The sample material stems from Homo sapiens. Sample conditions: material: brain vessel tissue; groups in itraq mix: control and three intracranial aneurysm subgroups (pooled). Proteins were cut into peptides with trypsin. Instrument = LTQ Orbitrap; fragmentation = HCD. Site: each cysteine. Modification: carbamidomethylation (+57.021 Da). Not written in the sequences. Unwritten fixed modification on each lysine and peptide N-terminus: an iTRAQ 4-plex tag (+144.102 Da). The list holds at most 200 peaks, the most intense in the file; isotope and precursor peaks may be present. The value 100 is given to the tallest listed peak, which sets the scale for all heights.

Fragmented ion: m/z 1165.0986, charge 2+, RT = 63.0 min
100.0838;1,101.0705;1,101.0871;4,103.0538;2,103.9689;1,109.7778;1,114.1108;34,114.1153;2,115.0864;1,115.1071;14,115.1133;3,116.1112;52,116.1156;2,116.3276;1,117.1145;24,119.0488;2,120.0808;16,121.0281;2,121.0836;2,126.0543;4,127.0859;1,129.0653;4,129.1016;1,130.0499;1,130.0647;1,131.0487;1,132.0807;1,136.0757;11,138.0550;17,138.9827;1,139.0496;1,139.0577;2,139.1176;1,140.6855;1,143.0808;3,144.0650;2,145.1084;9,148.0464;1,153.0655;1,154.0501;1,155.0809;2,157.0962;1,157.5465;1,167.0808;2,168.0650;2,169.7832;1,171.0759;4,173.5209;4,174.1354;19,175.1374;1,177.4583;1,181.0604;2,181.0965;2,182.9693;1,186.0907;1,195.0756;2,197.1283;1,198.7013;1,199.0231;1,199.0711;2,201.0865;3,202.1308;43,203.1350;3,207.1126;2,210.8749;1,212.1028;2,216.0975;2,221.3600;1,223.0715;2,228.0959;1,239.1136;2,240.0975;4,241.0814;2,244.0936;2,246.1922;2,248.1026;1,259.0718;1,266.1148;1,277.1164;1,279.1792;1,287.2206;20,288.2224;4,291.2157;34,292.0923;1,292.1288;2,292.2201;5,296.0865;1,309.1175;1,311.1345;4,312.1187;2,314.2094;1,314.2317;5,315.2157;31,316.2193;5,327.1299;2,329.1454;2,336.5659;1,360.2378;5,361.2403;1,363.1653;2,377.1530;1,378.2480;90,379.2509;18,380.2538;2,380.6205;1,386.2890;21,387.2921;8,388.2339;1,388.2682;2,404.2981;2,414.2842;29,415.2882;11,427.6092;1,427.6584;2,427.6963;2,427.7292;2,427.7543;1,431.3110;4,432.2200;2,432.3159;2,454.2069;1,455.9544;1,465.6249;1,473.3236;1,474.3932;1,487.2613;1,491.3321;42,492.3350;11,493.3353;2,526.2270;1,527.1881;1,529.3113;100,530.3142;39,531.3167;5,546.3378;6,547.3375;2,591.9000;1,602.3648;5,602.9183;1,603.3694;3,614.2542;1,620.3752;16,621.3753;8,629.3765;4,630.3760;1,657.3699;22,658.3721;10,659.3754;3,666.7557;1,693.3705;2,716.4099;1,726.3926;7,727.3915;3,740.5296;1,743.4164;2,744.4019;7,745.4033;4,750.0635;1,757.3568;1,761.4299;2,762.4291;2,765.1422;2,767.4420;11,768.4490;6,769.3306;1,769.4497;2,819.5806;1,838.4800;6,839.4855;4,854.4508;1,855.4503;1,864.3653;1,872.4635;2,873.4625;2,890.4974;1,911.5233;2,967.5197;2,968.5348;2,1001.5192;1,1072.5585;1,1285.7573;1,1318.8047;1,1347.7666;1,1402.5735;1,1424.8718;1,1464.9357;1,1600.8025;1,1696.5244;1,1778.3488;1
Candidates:
1. GIVDQSQQAYQEAFEISK [near certain, 99%]
PTMs: only the fixed ones
Chemical formula: C97[13C]6H161N25[15N]2O34
Monoisotopic mass: 2328.1841 Da
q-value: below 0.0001
From protein: 14-3-3 protein zeta/delta (YWHAZ, P63104)
Species: Homo sapiens
Precursor neutral mass: 2328.183 Da
Interpreted peaks:
m/z 291.22: y1 +K
m/z 378.25: y2 +S
m/z 491.33: y3 +I
m/z 620.38: y4 +E
m/z 767.44: y5 +F
m/z 838.48: y6 +A
m/z 967.52: y7 +E
m/z 202.13: b1 +G
m/z 315.22: b2 +I
m/z 414.28: b3 +V
m/z 529.31: b4 +D
m/z 657.37: b5 +Q
m/z 744.40: b6 +S
m/z 872.46: b7 +Q
m/z 360.24: y2-18
m/z 473.32: y3-18
m/z 602.36: y4-18
m/z 726.39: b6-18
m/z 854.45: b7-18
m/z 174.14: a1
m/z 287.22: a2
m/z 386.29: a3
m/z 629.38: a5
m/z 716.41: a6
m/z 201.09: internal-EA
m/z 216.10: internal-QS
m/z 244.09: internal-DQ
m/z 277.12: internal-FE
m/z 292.13: internal-YQ
m/z 311.13: internal-QEA-18
m/z 329.15: internal-QEA
m/z 363.17: internal-QAY
m/z 101.07: imm. Q
m/z 120.08: imm. F
m/z 136.08: imm. Y
m/z 145.11: cleaved tag
m/z 114.11: reporter ion
m/z 114.12: reporter ion
m/z 115.11: reporter ion
m/z 115.11: reporter ion
m/z 116.11: reporter ion
m/z 116.12: reporter ion
m/z 117.11: reporter ion
m/z 121.08: imm. F isotope
m/z 175.14: a1 isotope
m/z 203.14: b1 isotope
m/z 288.22: a2 isotope
m/z 292.22: y1 isotope
m/z 316.22: b2 isotope
m/z 361.24: y2-18 isotope
m/z 379.25: y2 isotope
m/z 380.25: y2 2nd isotope
m/z 387.29: a3 isotope
m/z 415.29: b3 isotope
m/z 492.34: y3 isotope
m/z 493.34: y3 2nd isotope
m/z 530.31: b4 isotope
m/z 531.32: b4 2nd isotope
m/z 603.37: y4-18 isotope
m/z 621.38: y4 isotope
m/z 630.38: a5 isotope
m/z 658.37: b5 isotope
m/z 659.38: b5 2nd isotope
m/z 727.39: b6-18 isotope
m/z 745.40: b6 isotope
m/z 768.45: y5 isotope
m/z 769.45: y5 2nd isotope
m/z 839.49: y6 isotope
m/z 855.45: b7-18 isotope
m/z 873.46: b7 isotope